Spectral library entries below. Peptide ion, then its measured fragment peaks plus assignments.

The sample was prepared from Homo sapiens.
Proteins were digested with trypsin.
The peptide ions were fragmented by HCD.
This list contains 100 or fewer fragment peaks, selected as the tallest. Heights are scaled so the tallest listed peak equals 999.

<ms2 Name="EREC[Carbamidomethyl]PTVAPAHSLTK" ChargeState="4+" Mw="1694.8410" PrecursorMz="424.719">
<productMz>136.076 129.103 575.225 687.362 618.383 147.113 187.144 434.212 119.082 753.427 171.113 173.129 130.087 533.287 630.344 234.145 169.134 141.103 201.124 230.114 169.098 414.209 181.097 248.161 217.082 547.229 448.278 209.091 143.118 585.337 634.363 656.374 557.215 195.077 415.194 484.214 197.129 120.081 133.043 175.119 193.097 199.109 157.134 652.331 315.672 286.152 824.467 254.149 925.422 171.149 269.123 221.092 377.218 199.072 183.114 268.139 272.163 547.345 155.081 397.183 185.128 296.127 303.177 225.098 755.308 215.138 212.103 387.198 216.135 301.150 558.206 635.356 355.197 529.221 665.318 607.316 127.087 432.222 148.076 155.118 212.140 306.156 230.150 119.049 393.189 729.410 413.696 488.256 129.066 361.243 735.407 506.275 589.305 773.320 369.187 189.087 251.117 275.208 153.103 280.165</productMz>
<relInt>999 938 693 609 592 554 547 539 510 492 469 469 462 455 393 388 385 363 356 345 333 319 311 299 291 289 288 280 280 269 266 265 248 240 227 216 198 192 191 190 188 171 170 168 168 165 160 155 151 146 144 144 139 134 131 130 127 127 126 124 117 115 110 107 107 106 106 104 103 103 100 98 93 90 89 89 88 88 87 87 87 85 84 83 83 83 80 77 77 76 76 75 73 73 72 71 70 69 68 67</relInt>
<assignment>"" "y1-18" "b4" "" "" "y1" "" "" "" "y7" "" "" "y1-17" "" "" "" "" "" "" "" "" "" "" "y2" "" "a4" "y4" "" "" "y5" "" "y6" "b4-18" "" "b3" "" "" "" "immonium C(cam)" "" "" "" "" "" "" "b2" "y8" "int. TVA-18" "b8-18" "" "b2-17" "" "y7^2" "" "" "b2-18" "int. TVA" "" "" "b3-18" "" "" "" "" "" "" "" "a3" "" "" "" "" "" "" "" "" "" "" "" "" "" "int. PAH" "y2-18" "" "int. PAHS" "" "" "" "" "y3" "" "int. PAHSL" "" "b6" "" "" "" "" "" ""</assignment>
</ms2>
How sure: confident, 99%

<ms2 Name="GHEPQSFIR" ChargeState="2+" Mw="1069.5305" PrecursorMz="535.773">
<productMz>747.414 195.088 324.130 876.455 299.061 518.255 306.119 167.093 178.061 175.119 858.445 415.037 167.055 237.221 219.211 507.262 122.071 150.066 522.305 267.108 110.071 526.767 478.975 324.167 133.086 149.132 729.404 530.305 359.028 135.117 492.020 295.106 121.101 139.111 111.117 296.136 163.148 264.267 442.213 120.081 650.355 136.075 548.281 435.268 149.045 226.118 464.954 280.265 519.131 344.976 338.118 281.050</productMz>
<relInt>999 584 359 331 181 178 125 123 113 77 60 48 39 38 38 38 23 23 23 21 19 19 19 18 18 18 17 16 16 16 15 15 14 14 13 13 13 13 13 12 12 12 12 12 12 12 11 11 11 11 10 10</relInt>
<assignment>"y6" "b2" "b3" "y7" "" "" "b3-18" "a2" "" "y1" "y7-18" "" "" "" "" "y8^2" "" "" "y4" "int. HE" "immonium H" "p-18^2" "" "" "" "" "y6-18" "" "" "" "" "" "" "" "" "a3" "" "" "" "immonium F" "y5" "" "" "y3" "" "int. PQ" "" "" "" "" "" ""</assignment>
</ms2>
How sure: confident, 99%

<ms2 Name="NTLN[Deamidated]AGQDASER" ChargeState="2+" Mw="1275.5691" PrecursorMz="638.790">
<productMz>948.399 762.335 1061.485 216.097 833.373 531.248 188.102 462.227 577.258 198.087 284.008 311.171 274.013 707.353 947.406 1131.473 281.660 171.074 343.557 489.802 255.020 318.294 143.081 152.729 140.066</productMz>
<relInt>999 509 343 341 281 281 214 209 204 99 78 77 76 72 67 65 58 55 55 53 52 49 48 39 38</relInt>
<assignment>"y9" "y7" "y10" "b2" "y8" "y10^2" "a2" "y4" "y5" "b2-18" "" "b3-18" "" "" "" "" "" "" "" "" "" "" "" "" ""</assignment>
</ms2>
How sure: confident, 99%

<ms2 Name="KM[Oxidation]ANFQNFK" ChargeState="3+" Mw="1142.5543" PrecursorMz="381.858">
<productMz>120.081 519.256 129.102 408.224 147.113 444.190 520.321 250.136 294.181 461.215 234.123 130.086 608.283 391.196 502.229 357.248 536.280 212.139 264.134 195.112 347.174 518.271 648.405 282.136 380.193 276.136 427.162 217.097 544.287 397.220 208.602 502.303 449.174 546.268 245.092 416.194 283.175 288.135 561.317 363.165 261.124 165.102 390.173 110.071 262.119 304.188 328.129 136.075 225.098 330.147 255.660 219.080 399.171 304.646 243.110 625.312 177.102 290.649 200.070 183.149 175.086 305.990 333.664 260.197 526.273 373.253 155.118 342.179 683.356 316.128 676.317 373.148 259.109 376.199 266.149 324.706 186.087 141.065 405.247 458.180 242.186 316.195 527.267 269.160 329.167 335.171 175.118 211.143 591.264 251.150 235.122 850.393 226.082 346.172 905.973 798.800 407.361 295.188 189.102 276.166</productMz>
<relInt>999 524 473 341 258 222 212 197 191 189 151 151 146 145 138 136 122 122 115 109 104 102 101 96 93 91 89 73 67 63 63 56 55 52 52 50 49 49 48 48 47 46 42 31 30 29 28 26 25 25 24 24 24 23 22 21 21 21 21 20 20 19 19 19 19 19 19 19 18 18 18 18 18 17 17 17 16 16 16 16 16 16 16 16 16 16 16 15 15 15 15 15 15 15 15 14 14 14 14 14</relInt>
<assignment>"immonium F" "y4-17" "y1-18" "y3" "y1" "b4-17" "" "" "y2" "b4" "int. NF-28" "y1-17" "b5" "y3-17" "" "" "y4" "b2-64" "" "" "b3" "y4-18" "" "" "" "b2" "" "" "b5-64" "b4-64" "" "" "" "" "" "" "b3-64" "" "" "" "" "" "int. NFQ" "" "int. NF" "" "" "" "" "b3-17" "" "int. M[Oxidation]A" "" "b5^2" "int. QN" "" "" "" "" "" "" "" "y5-17^2" "" "" "" "" "y5^2" "y5" "" "" "" "b2-17" "" "" "" "int. AN" "" "" "" "" "" "" "" "b3-18" "" "" "" "b5-17" "" "" "b7" "" "" "" "" "" "" "" ""</assignment>
</ms2>
How sure: confident, 99%